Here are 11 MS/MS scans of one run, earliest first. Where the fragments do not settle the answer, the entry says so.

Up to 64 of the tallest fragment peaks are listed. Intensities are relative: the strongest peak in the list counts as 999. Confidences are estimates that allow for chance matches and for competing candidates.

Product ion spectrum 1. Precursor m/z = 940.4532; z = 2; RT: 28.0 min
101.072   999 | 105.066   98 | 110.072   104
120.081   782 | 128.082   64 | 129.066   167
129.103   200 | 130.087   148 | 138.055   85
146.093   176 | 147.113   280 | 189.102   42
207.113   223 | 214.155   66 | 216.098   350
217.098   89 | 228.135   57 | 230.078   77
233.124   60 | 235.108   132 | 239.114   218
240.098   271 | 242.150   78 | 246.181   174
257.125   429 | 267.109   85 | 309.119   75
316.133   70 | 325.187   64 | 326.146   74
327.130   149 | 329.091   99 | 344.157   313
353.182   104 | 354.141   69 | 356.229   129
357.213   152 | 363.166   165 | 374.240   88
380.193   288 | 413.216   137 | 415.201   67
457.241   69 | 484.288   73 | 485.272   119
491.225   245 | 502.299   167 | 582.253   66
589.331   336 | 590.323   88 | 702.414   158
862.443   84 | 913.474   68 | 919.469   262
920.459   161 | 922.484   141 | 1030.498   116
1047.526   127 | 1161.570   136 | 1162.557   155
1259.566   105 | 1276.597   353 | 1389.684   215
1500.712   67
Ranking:
1. FSQQLNN[Deamidated]QGC[Carbamidomethyl]LSQQVK: 0.55
2. FSQQLN[Deamidated]NQGC[Carbamidomethyl]LSQQVK: 0.40
Annotated peaks for the first candidate: 101.072 is immonium Q, 120.081 is immonium F, 129.103 is y1-H2O, 130.087 is y1-NH3, 147.113 is y1, 207.113 is a2, 214.155 is QL-CO internal, 216.098 is SQ internal, 217.098 is b2-H2O, 228.135 is LN internal, 230.078 is NN[Deamidated] internal, 235.108 is b2, 242.150 is QL internal, 246.181 is y2, 257.125 is QQ internal, 326.146 is SQQ-H2O internal, 344.157 is SQQ internal, 356.229 is y3-H2O, 357.213 is y3-NH3, 363.166 is b3, 374.240 is y3, 457.241 is SQQL internal, 484.288 is y4-H2O, 485.272 is y4-NH3, 491.225 is b4, 502.299 is y4, 589.331 is y5, 702.414 is y6, 862.443 is y7, 919.469 is y8, 1030.498 is y9-NH3, 1047.526 is y9, 1162.557 is y10, 1259.566 is y11-NH3, 1276.597 is y11, 1389.684 is y12, 1500.712 is y13-NH3

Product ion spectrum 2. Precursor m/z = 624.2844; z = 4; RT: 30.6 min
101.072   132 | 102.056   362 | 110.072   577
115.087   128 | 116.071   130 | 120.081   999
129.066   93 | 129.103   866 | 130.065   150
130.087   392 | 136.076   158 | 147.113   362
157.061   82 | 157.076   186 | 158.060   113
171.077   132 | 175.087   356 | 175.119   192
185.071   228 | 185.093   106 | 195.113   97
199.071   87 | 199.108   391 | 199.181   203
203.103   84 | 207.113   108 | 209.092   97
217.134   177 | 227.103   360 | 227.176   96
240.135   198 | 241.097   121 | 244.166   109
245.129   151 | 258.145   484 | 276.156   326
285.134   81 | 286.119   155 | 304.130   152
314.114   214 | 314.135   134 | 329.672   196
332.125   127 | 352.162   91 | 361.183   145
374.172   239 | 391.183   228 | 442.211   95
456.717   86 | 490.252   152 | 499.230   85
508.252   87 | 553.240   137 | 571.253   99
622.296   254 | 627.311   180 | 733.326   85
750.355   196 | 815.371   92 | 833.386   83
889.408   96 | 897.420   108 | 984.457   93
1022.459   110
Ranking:
1. W[Oxidation]EKPFEPESTTEQDFHVDEK: 0.35
2. something unlisted: 0.65
Annotated peaks: 101.072 is immonium Q, 102.056 is immonium E, 110.072 is immonium H, 120.081 is immonium F, 129.103 is y1-H2O, 130.087 is y1-NH3, 147.113 is y1, 175.087 is a1, 185.093 is TT-H2O internal, 199.108 is EP-CO internal, 203.103 is TT internal, 209.092 is EP-H2O internal, 217.134 is PF-CO internal, 227.103 is EP internal, 245.129 is PF internal, 258.145 is y2-H2O, 276.156 is y2, 285.134 is FH internal, 304.130 is a2, 314.114 is b2-H2O, 314.135 is PES internal, 332.125 is b2, 352.162 is HVD internal, 374.172 is PFE internal, 391.183 is y3, 442.211 is b3-H2O, 456.717 is b7-H2O^2, 490.252 is y4, 499.230 is DFHV internal, 627.311 is y5, 815.371 is b6-H2O, 833.386 is b6, 889.408 is y7

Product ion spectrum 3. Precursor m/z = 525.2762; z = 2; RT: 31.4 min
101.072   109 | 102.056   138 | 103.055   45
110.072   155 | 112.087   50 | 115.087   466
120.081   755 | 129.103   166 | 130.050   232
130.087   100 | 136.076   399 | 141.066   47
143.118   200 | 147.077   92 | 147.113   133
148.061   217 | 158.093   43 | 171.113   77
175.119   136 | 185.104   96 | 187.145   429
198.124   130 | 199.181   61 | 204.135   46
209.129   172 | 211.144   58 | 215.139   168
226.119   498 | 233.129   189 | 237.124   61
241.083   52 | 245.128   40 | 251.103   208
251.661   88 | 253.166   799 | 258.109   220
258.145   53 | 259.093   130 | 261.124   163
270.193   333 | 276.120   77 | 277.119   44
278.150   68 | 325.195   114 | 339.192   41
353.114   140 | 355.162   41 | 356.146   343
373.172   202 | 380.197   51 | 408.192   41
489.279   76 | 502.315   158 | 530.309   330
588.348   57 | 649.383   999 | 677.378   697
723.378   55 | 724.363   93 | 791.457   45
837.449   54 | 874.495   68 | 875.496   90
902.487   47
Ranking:
1. IRPYFPQQ[Deamidated]: 0.99
Annotated peaks: 101.072 is immonium Q, 112.087 is immonium R-NH3, 120.081 is immonium F, 130.050 is y1-H2O, 136.076 is immonium Y, 148.061 is y1, 253.166 is b2-NH3, 258.109 is y2-H2O, 259.093 is y2-NH3, 270.193 is b2, 276.120 is y2, 339.192 is b5^2, 355.162 is y3-H2O, 356.146 is y3-NH3, 373.172 is y3, 408.192 is PYF internal, 502.315 is a4, 530.309 is b4, 649.383 is a5, 677.378 is b5, 874.495 is a7, 902.487 is b7

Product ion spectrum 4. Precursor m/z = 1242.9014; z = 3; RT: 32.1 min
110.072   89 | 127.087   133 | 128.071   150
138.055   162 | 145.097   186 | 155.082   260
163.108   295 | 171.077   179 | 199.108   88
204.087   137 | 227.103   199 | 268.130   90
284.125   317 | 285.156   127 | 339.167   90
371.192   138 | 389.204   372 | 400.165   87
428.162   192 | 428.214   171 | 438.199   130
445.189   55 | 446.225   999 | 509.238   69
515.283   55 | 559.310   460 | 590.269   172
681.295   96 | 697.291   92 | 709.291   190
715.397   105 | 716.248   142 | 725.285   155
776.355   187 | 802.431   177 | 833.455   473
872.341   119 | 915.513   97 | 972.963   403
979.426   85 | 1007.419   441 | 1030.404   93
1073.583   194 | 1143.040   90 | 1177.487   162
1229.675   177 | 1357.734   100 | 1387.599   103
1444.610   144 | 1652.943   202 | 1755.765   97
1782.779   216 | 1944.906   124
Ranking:
1. GSEGSPGHP[Oxidation]GQP[Oxidation]GPP[Oxidation]GP[Oxidation]PGAP[Oxidation]GPC[Carbamidomethyl]C[Carbamidomethyl]GAGVSAISGVIGP[Oxidation]EK: 0.20
2. GSEGSPGHP[Oxidation]GQP[Oxidation]GP[Oxidation]PGPP[Oxidation]GAP[Oxidation]GPC[Carbamidomethyl]C[Carbamidomethyl]GAGVSAISGVIGP[Oxidation]EK: 0.20
3. something unlisted: 0.60
Annotated peaks for the first candidate: 110.072 is immonium H, 127.087 is PG-CO internal, 155.082 is PG internal, 171.077 is P[Oxidation]G internal, 268.130 is P[Oxidation]GP internal, 284.125 is P[Oxidation]GP[Oxidation] internal, 285.156 is GAGV internal, 339.167 is P[Oxidation]PGA internal, 371.192 is y3-H2O, 389.204 is y3, 428.162 is P[Oxidation]GPC[Carbamidomethyl] internal, 428.214 is y4-H2O, 438.199 is P[Oxidation]GPP[Oxidation]G internal, 446.225 is y4, 509.238 is P[Oxidation]GP[Oxidation]PGA internal, 559.310 is y5, 590.269 is PGHP[Oxidation]GQ internal, 681.295 is a8, 709.291 is b8, 715.397 is y7, 802.431 is y8, 915.513 is y9, 972.963 is y20^2, 979.426 is a11, 1007.419 is b11, 1073.583 is y11, 1177.487 is b13, 1229.675 is y13, 1357.734 is y15, 1387.599 is b15, 1444.610 is b16, 1782.779 is b20, 1944.906 is y20

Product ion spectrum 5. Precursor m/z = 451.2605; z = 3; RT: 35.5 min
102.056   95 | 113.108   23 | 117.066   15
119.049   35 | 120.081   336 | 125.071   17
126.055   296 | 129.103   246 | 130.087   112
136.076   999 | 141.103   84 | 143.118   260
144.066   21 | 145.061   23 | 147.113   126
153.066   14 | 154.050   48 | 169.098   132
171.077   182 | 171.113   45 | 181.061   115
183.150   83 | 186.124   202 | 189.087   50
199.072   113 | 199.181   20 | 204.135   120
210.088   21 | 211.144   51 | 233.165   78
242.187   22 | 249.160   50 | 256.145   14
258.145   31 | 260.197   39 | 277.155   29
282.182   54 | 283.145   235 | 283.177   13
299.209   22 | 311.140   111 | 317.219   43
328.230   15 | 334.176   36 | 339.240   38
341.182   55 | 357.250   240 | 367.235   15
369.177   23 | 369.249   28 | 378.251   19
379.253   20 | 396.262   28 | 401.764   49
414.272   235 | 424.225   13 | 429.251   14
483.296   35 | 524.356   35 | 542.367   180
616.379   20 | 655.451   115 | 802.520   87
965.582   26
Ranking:
1. ESGLYFIK[Carbamidomethyl]PLK: 0.70
2. something unlisted: 0.30
Annotated peaks: 102.056 is a1, 117.066 is SG-CO internal, 120.081 is immonium F, 129.103 is y1-H2O, 130.087 is y1-NH3, 136.076 is immonium Y, 143.118 is GL-CO internal, 145.061 is SG internal, 147.113 is y1, 171.113 is GL internal, 183.150 is PL-CO internal, 189.087 is a2, 199.072 is b2-H2O, 211.144 is PL internal, 242.187 is y2-H2O, 249.160 is LY-CO internal, 258.145 is SGL internal, 260.197 is y2, 277.155 is LY internal, 283.145 is YF-CO internal, 283.177 is K[Carbamidomethyl]P internal, 299.209 is IK[Carbamidomethyl] internal, 311.140 is YF internal, 328.230 is y5^2, 334.176 is GLY internal, 339.240 is y3-H2O, 357.250 is y3, 369.177 is b4-H2O, 396.262 is IK[Carbamidomethyl]P internal, 401.764 is y6^2, 424.225 is LYF internal, 483.296 is y7^2, 524.356 is y4-H2O, 542.367 is y4, 655.451 is y5, 802.520 is y6, 965.582 is y7

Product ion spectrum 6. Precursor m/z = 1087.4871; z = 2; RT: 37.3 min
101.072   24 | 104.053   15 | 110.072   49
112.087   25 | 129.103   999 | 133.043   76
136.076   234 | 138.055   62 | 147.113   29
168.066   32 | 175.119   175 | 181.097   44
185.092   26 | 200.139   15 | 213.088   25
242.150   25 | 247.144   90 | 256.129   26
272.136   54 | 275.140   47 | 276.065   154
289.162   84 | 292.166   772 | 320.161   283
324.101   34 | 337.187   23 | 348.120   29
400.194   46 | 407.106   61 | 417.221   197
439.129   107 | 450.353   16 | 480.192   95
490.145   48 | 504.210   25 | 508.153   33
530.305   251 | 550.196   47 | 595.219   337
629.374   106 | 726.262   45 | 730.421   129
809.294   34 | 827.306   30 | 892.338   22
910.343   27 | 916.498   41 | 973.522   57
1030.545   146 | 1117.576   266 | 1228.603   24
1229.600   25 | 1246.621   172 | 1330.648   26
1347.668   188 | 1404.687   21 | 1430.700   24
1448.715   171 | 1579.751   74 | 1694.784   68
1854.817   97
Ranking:
1. [Carbamidomethyl]-VYC[Carbamidomethyl]DMTTESGGWTVIQNR: 0.60
2. something unlisted: 0.40
Annotated peaks: 101.072 is immonium Q, 104.053 is immonium M, 112.087 is immonium R-NH3, 129.103 is a1, 133.043 is immonium C(cam), 136.076 is immonium Y, 175.119 is y1, 242.150 is IQ internal, 272.136 is y2-NH3, 276.065 is C[Carbamidomethyl]D internal, 289.162 is y2, 292.166 is a2, 320.161 is b2, 324.101 is YC[Carbamidomethyl] internal, 348.120 is DMT internal, 400.194 is y3-NH3, 407.106 is C[Carbamidomethyl]DM internal, 417.221 is y3, 439.129 is YC[Carbamidomethyl]D internal, 480.192 is b3, 508.153 is C[Carbamidomethyl]DMT internal, 530.305 is y4, 595.219 is b4, 629.374 is y5, 726.262 is b5, 730.421 is y6, 809.294 is b6-H2O, 827.306 is b6, 910.343 is b7-H2O, 916.498 is y7, 973.522 is y8, 1030.545 is y9, 1117.576 is y10, 1228.603 is y11-H2O, 1229.600 is y11-NH3, 1246.621 is y11, 1330.648 is y12-NH3, 1347.668 is y12, 1430.700 is y13-H2O, 1448.715 is y13, 1579.751 is y14, 1694.784 is y15, 1854.817 is y16

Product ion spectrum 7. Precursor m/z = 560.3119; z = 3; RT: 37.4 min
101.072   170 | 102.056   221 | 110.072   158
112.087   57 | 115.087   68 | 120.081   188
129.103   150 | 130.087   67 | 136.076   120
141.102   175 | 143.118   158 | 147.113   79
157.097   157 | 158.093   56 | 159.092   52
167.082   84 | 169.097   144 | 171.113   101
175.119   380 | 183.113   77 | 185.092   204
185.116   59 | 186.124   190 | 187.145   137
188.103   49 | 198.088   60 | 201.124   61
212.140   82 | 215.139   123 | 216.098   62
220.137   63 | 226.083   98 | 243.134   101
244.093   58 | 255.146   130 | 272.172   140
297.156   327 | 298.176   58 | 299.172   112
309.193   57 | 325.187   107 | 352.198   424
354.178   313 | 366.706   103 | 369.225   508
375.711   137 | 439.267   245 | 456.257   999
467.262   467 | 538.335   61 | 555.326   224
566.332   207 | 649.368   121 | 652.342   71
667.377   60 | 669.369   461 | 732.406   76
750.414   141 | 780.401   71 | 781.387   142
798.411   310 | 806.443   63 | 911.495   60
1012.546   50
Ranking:
1. PAQGIVTTLENVSPPR: 0.99
Annotated peaks: 101.072 is immonium Q, 102.056 is immonium E, 112.087 is immonium R-NH3, 141.102 is a2, 143.118 is GI-CO internal, 157.097 is SP-CO internal, 158.093 is y1-NH3, 167.082 is SP-H2O internal, 169.097 is b2, 171.113 is GI internal, 175.119 is y1, 183.113 is VT-H2O internal, 185.092 is SP internal, 185.116 is y3^2, 187.145 is TL-CO internal, 201.124 is VT internal, 215.139 is TL internal, 216.098 is EN-CO internal, 226.083 is EN-H2O internal, 243.134 is LE internal, 244.093 is EN internal, 255.146 is y2-NH3, 272.172 is y2, 297.156 is b3, 299.172 is QGI internal, 352.198 is y3-NH3, 354.178 is b4, 369.225 is y3, 439.267 is a5, 456.257 is y4, 467.262 is b5, 538.335 is a6, 555.326 is y5, 566.332 is b6, 649.368 is b7-H2O, 652.342 is y6-NH3, 667.377 is b7, 669.369 is y6, 750.414 is b8-H2O, 780.401 is y7-H2O, 781.387 is y7-NH3, 798.411 is y7, 911.495 is y8, 1012.546 is y9

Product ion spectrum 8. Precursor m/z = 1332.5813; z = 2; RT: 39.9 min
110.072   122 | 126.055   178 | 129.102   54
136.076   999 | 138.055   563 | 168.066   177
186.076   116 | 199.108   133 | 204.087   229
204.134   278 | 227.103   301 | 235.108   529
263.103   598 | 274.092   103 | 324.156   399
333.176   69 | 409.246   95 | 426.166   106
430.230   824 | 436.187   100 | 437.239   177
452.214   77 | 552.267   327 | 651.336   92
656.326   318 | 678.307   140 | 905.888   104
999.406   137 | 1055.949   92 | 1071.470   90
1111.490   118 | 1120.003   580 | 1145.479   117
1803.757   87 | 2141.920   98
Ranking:
1. DFYPPEIDVEWQSNEHPEPEGK plus a sodium ion in place of a proton (+21.982 Da), site not determined: 0.40
2. something unlisted: 0.60
Annotated peaks: 110.072 is immonium H, 129.102 is y1-H2O, 136.076 is immonium Y, 199.108 is PE-CO internal, 204.134 is y2, 227.103 is PE internal, 235.108 is a2, 263.103 is b2, 324.156 is PPE internal, 333.176 is y3, 426.166 is b3, 430.230 is y4, 437.239 is PPEI internal, 552.267 is PPEID internal, 651.336 is PPEIDV internal, 656.326 is y6, 1071.470 is y18^2, 1111.490 is y19-NH3^2, 1120.003 is y19^2, 1145.479 is y10, 2141.920 is y18

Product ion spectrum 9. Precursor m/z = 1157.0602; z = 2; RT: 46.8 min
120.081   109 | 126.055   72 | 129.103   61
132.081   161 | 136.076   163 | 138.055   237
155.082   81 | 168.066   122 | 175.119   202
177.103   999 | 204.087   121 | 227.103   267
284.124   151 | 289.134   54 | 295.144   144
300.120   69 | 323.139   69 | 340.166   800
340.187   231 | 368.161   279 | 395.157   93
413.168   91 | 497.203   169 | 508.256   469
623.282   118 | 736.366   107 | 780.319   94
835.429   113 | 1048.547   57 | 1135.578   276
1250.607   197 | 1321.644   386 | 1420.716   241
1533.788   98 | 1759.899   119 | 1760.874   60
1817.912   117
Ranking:
1. [Carbamidomethyl]-FYEGPELVADSNVVLDTTMR: 0.70
2. something unlisted: 0.30
Annotated peaks: 120.081 is immonium F, 136.076 is immonium Y, 155.082 is GP internal, 175.119 is y1, 177.103 is a1, 227.103 is PE internal, 284.124 is EGP internal, 289.134 is y2-NH3, 340.166 is a2, 340.187 is PEL internal, 368.161 is b2, 413.168 is EGPE internal, 497.203 is b3, 508.256 is y4, 623.282 is y5, 736.366 is y6, 780.319 is b6, 835.429 is y7, 1048.547 is y9, 1135.578 is y10, 1250.607 is y11, 1321.644 is y12, 1420.716 is y13, 1533.788 is y14, 1759.899 is y16

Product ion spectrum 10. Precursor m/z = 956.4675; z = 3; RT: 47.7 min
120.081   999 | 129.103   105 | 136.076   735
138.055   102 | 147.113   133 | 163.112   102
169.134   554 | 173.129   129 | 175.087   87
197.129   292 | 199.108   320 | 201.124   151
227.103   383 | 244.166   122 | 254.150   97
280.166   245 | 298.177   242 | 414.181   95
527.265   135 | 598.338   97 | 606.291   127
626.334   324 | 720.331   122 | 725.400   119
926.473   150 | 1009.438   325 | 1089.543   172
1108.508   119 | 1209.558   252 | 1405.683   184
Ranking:
1. VPVGC[Carbamidomethyl]LVSNYFPEPVTVSW[Oxidation]NC[Carbamidomethyl]DALK: 0.75
2. something unlisted: 0.25
Annotated peaks: 120.081 is immonium F, 129.103 is y1-H2O, 136.076 is immonium Y, 147.113 is y1, 169.134 is a2, 173.129 is VT-CO internal, 197.129 is b2, 199.108 is PE-CO internal, 201.124 is VT internal, 227.103 is PE internal, 254.150 is PVG internal, 280.166 is PVT-H2O internal, 298.177 is PVT internal, 414.181 is PVGC[Carbamidomethyl] internal, 527.265 is PVGC[Carbamidomethyl]L internal, 598.338 is a6, 606.291 is y5, 626.334 is b6, 720.331 is y6, 725.400 is b7, 926.473 is b9, 1009.438 is y8, 1089.543 is b10, 1108.508 is y9, 1209.558 is y10, 1405.683 is y12

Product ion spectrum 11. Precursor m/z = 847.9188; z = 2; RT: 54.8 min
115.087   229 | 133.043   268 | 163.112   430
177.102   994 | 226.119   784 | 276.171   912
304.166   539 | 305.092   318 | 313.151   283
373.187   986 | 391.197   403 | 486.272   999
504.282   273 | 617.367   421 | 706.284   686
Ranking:
1. [Carbamidomethyl]-FVSILMAGIPQSGC[Carbamidomethyl]AS: 0.40
2. something unlisted: 0.60
Annotated peaks: 133.043 is immonium C(cam), 177.102 is a1, 226.119 is PQ internal, 276.171 is a2, 304.166 is b2, 305.092 is SGC[Carbamidomethyl] internal, 313.151 is PQS internal, 373.187 is b3-H2O, 391.197 is b3, 486.272 is b4-H2O, 504.282 is b4, 617.367 is b5, 706.284 is y7

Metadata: The sample analysed here came from Equus caballus. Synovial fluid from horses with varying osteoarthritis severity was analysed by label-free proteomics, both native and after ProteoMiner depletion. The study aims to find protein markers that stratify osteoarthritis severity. Recorded for this sample: material: synovial fluid; extract: native (no depletion). The peptides come from proteins digested with trypsin. Measured on Q Exactive.